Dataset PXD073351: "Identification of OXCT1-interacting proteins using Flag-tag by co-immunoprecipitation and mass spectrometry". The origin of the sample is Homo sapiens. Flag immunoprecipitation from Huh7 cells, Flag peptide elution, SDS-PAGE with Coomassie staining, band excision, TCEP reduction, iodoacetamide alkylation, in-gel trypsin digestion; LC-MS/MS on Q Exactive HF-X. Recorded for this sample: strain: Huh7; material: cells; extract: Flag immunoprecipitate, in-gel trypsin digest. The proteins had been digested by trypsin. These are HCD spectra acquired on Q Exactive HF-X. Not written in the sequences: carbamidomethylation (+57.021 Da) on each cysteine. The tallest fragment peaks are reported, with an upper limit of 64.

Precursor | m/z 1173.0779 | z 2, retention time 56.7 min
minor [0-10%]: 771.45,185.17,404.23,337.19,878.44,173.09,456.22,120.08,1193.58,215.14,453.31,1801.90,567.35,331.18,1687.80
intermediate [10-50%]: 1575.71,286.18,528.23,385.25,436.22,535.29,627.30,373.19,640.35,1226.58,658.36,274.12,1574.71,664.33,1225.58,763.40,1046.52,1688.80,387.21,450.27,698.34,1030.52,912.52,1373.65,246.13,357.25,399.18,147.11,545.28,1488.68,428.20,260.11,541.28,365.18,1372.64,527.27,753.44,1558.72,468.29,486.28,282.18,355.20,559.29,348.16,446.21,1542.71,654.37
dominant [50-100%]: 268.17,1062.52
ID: ATLVCLISDFYPSDVEVAW(diox)K (strong, 90%)
Modified residues: dioxidation on W19 | Calculated mass: 2344.1297 Da | Share of listed intensity explained: 72% | Order not shown by the fragments: A1-T2, S8-D9, P12-S13
What each peak is:
mz,ion
268.17,b3-H2O
1062.52,y9
1575.71,y13 iso1
286.18,b3
528.23,internal PSDVE
385.25,b4
436.22,y3
535.29,y4
627.30,internal PSDVEV
373.19,internal LVC
640.35,b6-H2O
1226.58,y10 iso1
658.36,b6
274.12,internal CL
1574.71,y13
664.33,y5
1225.58,y10
763.40,y6
387.21,internal CLI
1373.65,y11 iso1
246.13,internal CL-CO
357.25,a4
147.11,y1
545.28,b5
260.11,internal VC
365.18,y2
1372.64,y11
527.27,b5-H2O
753.44,b7-H2O
348.16,y2-NH3
771.45,b7
878.44,y7
173.09,b2
120.08,imm F
215.14,internal TL
1687.80,y14